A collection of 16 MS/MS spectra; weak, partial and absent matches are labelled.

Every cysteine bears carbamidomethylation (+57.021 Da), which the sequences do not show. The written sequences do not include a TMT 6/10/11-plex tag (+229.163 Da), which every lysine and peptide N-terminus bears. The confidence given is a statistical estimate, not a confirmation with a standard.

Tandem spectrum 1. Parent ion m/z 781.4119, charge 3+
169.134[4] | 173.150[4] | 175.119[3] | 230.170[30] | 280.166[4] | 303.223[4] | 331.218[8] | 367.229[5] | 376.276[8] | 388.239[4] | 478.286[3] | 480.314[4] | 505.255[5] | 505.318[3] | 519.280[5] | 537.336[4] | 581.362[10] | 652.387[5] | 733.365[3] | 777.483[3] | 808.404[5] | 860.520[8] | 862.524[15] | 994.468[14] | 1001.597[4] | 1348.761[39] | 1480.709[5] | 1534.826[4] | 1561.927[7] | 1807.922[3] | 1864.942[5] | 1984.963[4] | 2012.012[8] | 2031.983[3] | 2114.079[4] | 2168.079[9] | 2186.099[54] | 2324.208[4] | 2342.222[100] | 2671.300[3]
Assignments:
mz,ion
230.17,cleaved tag
303.22,a1
331.22,b1
376.28,y1
478.29,b2
505.32,y2
652.39,y3
808.40,b6
862.52,y5
994.47,b8
1001.60,y6-NH3
1348.76,y9
1480.71,b12
1534.83,y11
1807.92,y14
1864.94,y15
2012.01,y16
2342.22,precursor
Peptide call: TFGSGEADCGLRPLFEK - secure

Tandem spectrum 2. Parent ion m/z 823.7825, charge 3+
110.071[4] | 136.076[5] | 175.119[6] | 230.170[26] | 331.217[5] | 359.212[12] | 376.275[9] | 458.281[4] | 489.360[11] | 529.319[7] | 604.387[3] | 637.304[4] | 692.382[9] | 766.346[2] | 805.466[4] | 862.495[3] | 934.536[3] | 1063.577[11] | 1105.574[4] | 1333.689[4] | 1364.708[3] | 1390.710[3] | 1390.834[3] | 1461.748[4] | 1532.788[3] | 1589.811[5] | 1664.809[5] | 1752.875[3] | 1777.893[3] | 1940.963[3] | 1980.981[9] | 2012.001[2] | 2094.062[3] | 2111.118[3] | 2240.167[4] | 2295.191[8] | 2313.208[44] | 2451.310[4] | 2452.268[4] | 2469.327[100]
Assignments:
mz,ion
136.08,imm Y
230.17,cleaved tag
331.22,a1
359.21,b1
376.28,y1
637.30,b3
766.35,b4
1390.83,y8
2094.06,b14
2111.12,y14
2469.33,precursor
Peptide call: EYDELAETQGKLEEK - probable

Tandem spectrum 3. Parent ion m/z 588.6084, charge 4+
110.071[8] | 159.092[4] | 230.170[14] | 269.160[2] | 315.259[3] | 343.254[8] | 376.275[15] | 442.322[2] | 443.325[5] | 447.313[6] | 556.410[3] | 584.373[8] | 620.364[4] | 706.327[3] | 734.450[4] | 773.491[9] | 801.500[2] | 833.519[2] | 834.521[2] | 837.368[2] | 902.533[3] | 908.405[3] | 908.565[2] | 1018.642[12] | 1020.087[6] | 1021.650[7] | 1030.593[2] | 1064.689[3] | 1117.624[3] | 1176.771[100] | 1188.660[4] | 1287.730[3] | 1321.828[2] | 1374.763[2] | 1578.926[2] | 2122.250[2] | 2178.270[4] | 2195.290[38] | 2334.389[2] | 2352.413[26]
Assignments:
mz,ion
230.17,cleaved tag
376.28,y1
773.49,b3
902.53,b4
1030.59,b5
1064.69,y5
1117.62,b6
1188.66,b7
1287.73,b8
1321.83,y8
1374.76,b9
1578.93,y10
Peptide call: AKDEQSAVSMLKK - probable

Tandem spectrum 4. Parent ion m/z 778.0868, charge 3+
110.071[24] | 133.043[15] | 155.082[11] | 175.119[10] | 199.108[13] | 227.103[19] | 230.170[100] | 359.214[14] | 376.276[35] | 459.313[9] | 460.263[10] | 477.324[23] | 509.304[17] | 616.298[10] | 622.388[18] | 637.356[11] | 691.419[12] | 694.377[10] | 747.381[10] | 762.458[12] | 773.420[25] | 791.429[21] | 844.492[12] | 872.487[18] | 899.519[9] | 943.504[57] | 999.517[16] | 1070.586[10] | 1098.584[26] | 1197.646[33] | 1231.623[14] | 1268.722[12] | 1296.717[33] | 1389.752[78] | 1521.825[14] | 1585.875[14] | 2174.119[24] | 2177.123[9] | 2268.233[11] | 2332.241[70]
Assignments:
mz,ion
133.04,imm C(cam)
175.12,y1
230.17,cleaved tag
747.38,y6
943.50,y8
1389.75,b8
1585.88,b10
2332.24,precursor
Peptide call: LQMEKGEDPVPTCLTR - uncertain

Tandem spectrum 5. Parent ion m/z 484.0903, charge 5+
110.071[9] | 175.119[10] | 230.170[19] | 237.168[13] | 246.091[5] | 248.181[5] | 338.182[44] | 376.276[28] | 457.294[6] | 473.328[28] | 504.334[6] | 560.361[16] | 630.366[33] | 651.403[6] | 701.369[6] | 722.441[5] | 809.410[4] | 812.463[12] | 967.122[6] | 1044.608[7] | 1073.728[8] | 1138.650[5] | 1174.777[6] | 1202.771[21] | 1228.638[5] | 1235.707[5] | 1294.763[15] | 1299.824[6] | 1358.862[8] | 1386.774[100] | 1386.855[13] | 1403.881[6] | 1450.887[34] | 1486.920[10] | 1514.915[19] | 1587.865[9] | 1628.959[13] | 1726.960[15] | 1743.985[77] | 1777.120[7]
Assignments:
mz,ion
230.17,cleaved tag
237.17,y2++
376.28,y1
473.33,y2
560.36,y3
1073.73,b3
1174.78,a4
1202.77,b4
1299.82,b5
1358.86,a6
1386.86,b6
1486.92,a7
1514.92,b7
1628.96,b8
1726.96,b9-NH3
1743.99,b9
Peptide call: KKEEPSQNDISPK - secure

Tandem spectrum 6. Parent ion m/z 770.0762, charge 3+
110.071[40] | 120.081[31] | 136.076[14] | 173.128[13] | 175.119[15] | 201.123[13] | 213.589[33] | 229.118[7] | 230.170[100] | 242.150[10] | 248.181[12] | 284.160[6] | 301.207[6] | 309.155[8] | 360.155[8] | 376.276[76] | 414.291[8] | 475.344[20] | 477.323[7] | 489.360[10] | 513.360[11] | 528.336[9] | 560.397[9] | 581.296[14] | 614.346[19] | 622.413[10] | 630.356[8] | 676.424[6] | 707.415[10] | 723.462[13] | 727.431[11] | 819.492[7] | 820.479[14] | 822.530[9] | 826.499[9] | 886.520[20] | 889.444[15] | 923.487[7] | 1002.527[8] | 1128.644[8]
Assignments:
mz,ion
120.08,imm F
230.17,cleaved tag
309.16,int PPN
376.28,y1
475.34,y2
581.30,b3
614.35,b4-CH4SO
889.44,b6
1002.53,b7
Peptide call: M[+15.9949]GFPPNIVESAAENMVK - probable

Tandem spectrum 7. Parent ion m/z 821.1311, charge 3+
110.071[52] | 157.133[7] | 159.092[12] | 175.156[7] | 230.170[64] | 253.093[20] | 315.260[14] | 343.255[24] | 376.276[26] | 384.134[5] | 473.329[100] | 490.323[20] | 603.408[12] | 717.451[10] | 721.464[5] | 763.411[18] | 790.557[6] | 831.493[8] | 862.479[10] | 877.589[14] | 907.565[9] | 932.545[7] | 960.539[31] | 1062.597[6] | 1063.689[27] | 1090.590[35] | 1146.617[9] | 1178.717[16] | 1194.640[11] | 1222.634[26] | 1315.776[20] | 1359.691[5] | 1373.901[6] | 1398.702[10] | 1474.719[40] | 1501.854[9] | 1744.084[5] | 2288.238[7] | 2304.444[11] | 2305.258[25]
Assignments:
mz,ion
110.07,imm H
159.09,imm W
230.17,cleaved tag
253.09,int HD
315.26,a1
343.26,b1
376.28,y1
490.32,b2
603.41,b3
717.45,b4
790.56,y3
831.49,b5
877.59,y4
932.55,a6
960.54,b6
1063.69,y6
1146.62,b7
1178.72,y7
1315.78,y8
1398.70,b9
1501.85,y9
Peptide call: IFINNEWHDSVSGKK - secure

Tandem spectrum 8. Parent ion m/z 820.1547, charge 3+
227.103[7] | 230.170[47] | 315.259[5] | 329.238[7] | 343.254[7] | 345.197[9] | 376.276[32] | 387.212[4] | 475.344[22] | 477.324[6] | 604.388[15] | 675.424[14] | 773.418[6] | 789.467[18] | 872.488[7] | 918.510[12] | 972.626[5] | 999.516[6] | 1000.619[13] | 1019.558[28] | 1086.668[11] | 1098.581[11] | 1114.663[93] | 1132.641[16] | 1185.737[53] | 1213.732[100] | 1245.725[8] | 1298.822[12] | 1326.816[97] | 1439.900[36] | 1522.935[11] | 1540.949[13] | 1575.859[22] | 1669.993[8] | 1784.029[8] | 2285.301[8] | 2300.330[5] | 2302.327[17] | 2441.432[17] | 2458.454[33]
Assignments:
mz,ion
230.17,cleaved tag
345.20,b1
376.28,y1
475.34,y2
604.39,y3
675.42,y4
789.47,y5
918.51,y6
972.63,a5
1000.62,b5
1019.56,y7
1086.67,a6
1114.66,b6
1132.64,y8
1185.74,a7
1213.73,b7
1245.73,y9
1298.82,a8
1326.82,b8
1439.90,b9
1522.94,b10-H2O
1540.95,b10
1669.99,b11
1784.03,b12
2458.45,precursor
Peptide call: DIKGQNVLLTENAEVK - secure

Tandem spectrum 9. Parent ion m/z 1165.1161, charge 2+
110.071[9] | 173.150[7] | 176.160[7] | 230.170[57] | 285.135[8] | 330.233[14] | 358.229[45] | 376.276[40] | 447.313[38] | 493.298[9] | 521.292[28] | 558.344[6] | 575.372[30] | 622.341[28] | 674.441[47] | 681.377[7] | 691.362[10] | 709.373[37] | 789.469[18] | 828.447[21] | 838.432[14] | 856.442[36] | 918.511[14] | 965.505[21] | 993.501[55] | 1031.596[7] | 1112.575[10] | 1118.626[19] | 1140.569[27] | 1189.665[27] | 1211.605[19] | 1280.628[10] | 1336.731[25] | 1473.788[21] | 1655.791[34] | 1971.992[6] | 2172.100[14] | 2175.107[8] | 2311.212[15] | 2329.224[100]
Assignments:
mz,ion
110.07,imm H
230.17,cleaved tag
285.14,int FH
330.23,a1
358.23,b1
376.28,y1
447.31,y2
493.30,a2
521.29,b2
558.34,y3-NH3
575.37,y3
622.34,b3
674.44,y4
681.38,a4
691.36,b4-H2O
709.37,b4
789.47,y5
828.45,a5
838.43,b5-H2O
856.44,b5
918.51,y6
965.51,a6
993.50,b6
1031.60,y7
1112.58,a7
1118.63,y8
1140.57,b7
1189.67,y9
1211.61,b8
1280.63,b9-H2O
1336.73,y10
1473.79,y11
1655.79,b12
1971.99,y15
2329.22,precursor
Peptide call: QYTSFHFASLEDVQAK - secure

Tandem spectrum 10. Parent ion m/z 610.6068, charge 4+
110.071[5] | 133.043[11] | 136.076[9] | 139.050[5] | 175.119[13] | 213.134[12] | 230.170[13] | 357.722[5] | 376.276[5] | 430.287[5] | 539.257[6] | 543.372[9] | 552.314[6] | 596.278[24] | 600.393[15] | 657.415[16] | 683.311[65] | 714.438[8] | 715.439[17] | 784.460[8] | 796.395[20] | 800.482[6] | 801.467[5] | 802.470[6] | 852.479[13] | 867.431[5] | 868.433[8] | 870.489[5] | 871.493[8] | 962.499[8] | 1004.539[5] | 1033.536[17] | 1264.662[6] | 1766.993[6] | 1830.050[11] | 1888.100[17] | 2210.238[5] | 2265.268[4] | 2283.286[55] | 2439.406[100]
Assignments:
mz,ion
136.08,imm Y
175.12,y1
230.17,cleaved tag
552.31,y4
1888.10,b10
2439.41,precursor
Peptide call: IQSIKEEKEDITYR - uncertain

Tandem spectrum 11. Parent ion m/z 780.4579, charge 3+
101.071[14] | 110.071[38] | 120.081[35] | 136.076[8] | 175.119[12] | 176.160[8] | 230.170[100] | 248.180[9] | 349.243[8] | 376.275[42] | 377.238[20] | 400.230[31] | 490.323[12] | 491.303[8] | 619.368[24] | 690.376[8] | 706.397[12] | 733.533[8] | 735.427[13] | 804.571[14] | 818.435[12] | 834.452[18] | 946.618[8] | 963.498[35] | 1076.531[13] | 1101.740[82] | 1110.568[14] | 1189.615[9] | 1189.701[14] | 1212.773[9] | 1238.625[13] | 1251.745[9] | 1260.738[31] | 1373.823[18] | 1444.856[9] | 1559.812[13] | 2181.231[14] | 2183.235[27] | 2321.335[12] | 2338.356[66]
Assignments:
mz,ion
101.07,imm Q
120.08,imm F
230.17,cleaved tag
349.24,a1
376.28,y1
377.24,b1
490.32,b2
619.37,b3
706.40,b4
733.53,y2
804.57,y3
834.45,b5
963.50,b6
1101.74,y6
1110.57,b7
1212.77,y7-NH3
1238.63,b8
Peptide call: FLESQEFQPSIAKK - secure

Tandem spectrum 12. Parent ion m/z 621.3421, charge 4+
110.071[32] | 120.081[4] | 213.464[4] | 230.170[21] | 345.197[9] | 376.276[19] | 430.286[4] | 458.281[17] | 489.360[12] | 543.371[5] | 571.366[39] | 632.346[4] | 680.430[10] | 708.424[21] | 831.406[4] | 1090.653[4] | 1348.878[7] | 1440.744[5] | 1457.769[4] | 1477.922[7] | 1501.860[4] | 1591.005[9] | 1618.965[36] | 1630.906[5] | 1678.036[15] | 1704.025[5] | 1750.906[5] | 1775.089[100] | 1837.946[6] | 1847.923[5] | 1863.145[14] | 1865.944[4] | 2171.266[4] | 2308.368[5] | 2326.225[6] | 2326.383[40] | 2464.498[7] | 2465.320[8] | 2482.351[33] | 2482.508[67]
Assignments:
mz,ion
120.08,imm F
230.17,cleaved tag
376.28,y1
489.36,y2
1440.74,b10-NH3
1457.77,b10
1837.95,a14
1847.92,b14-H2O
1865.94,b14
2482.35,precursor
Peptide call: NREELGFRPEYSASQLK - probable

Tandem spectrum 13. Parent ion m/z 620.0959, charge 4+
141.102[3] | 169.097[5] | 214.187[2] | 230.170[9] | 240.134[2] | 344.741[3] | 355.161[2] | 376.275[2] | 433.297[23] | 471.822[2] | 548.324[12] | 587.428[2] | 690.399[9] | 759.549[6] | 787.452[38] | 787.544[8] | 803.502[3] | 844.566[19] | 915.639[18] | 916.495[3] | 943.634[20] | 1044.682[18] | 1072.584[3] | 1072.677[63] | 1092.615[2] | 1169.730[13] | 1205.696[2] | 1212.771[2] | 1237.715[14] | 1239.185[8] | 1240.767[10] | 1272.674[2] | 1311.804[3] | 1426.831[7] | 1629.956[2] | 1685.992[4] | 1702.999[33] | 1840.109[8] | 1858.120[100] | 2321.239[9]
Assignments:
mz,ion
230.17,cleaved tag
344.74,b2++
803.50,b3
1092.62,b6
1205.70,b7
1239.19,precursor++
1272.67,y9
Peptide call: TKDMASLPSESNEPKR - probable

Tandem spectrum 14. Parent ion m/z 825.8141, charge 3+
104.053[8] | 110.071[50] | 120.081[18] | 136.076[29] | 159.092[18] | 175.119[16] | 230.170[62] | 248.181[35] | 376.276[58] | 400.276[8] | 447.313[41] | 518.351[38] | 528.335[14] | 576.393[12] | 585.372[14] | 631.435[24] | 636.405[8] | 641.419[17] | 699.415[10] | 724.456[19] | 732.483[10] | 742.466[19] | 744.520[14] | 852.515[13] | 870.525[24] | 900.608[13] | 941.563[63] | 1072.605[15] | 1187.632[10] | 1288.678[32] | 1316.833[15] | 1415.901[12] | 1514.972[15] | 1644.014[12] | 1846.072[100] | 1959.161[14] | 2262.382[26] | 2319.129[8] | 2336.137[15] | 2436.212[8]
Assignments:
mz,ion
104.05,imm M
230.17,cleaved tag
376.28,y1
400.28,b2
447.31,y2
518.35,y3
528.34,b3
585.37,y10-H2O++
631.44,y4
641.42,b4
724.46,b5-H2O
742.47,b5
744.52,y5
852.52,b6-H2O
870.53,b6
900.61,y7
941.56,b7
1072.61,b8
1187.63,b9
1288.68,b10
Peptide call: AVQLTQAMDTSTVGVLLAAK - secure

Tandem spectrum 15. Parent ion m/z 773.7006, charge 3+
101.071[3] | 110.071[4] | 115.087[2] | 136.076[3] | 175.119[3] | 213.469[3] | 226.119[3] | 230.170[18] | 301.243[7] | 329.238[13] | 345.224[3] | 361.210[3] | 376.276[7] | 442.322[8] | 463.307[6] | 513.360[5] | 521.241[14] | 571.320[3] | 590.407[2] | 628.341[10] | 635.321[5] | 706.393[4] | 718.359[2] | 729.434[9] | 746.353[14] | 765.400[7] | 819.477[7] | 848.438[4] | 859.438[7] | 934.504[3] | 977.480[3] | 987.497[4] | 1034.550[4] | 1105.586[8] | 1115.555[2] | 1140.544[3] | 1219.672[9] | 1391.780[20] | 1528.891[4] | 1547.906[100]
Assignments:
mz,ion
101.07,imm Q
110.07,imm H
136.08,imm Y
175.12,y1
230.17,cleaved tag
345.22,y3
361.21,b1
521.24,b2
571.32,y5
628.34,y6
718.36,a4
746.35,b4
765.40,y7
848.44,y8-CH4SO
859.44,b5
977.48,y9-CH4SO
987.50,b6
1115.56,b7
1140.54,y10-CH4SO
Peptide call: MCPQLQQYEM[+15.9949]HGPEGLR - secure

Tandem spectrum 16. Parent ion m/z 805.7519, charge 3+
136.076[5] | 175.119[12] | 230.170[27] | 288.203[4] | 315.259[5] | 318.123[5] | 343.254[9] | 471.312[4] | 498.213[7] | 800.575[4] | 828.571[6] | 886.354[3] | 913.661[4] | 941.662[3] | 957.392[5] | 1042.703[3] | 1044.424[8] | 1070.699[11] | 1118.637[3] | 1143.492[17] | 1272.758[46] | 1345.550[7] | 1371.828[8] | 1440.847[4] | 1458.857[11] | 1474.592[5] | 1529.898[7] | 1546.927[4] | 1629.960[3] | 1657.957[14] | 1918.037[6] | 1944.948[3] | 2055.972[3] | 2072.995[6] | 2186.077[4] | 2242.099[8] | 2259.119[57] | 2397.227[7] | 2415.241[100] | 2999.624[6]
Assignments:
mz,ion
136.08,imm Y
175.12,y1
230.17,cleaved tag
315.26,a1
318.12,y2-NH3
343.25,b1
471.31,b2
498.21,y3
800.58,a3
828.57,b3
886.35,y6
913.66,a4
941.66,b4
957.39,y7
1042.70,a5
1044.42,y8
1070.70,b5
1143.49,y9
1272.76,b7
1345.55,y11
1371.83,b8
1440.85,b9-H2O
1458.86,b9
1474.59,y12
1529.90,b10
1629.96,a11
1657.96,b11
1918.04,b13
1944.95,y14
2055.97,y15-NH3
2073.00,y15
2415.24,precursor
Peptide call: IQKLESDVSAQMEYCR - secure

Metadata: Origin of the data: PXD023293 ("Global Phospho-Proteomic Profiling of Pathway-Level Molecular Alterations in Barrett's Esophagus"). The sample derives from Homo sapiens. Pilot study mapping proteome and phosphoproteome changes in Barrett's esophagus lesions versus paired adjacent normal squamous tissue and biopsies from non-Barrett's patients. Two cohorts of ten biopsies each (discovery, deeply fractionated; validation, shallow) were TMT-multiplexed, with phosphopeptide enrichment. Proteins were proteolysed with trypsin. The peptides were measured on Q Exactive HF-X. Charge deconvolution was applied to those fragments whose charge was readable.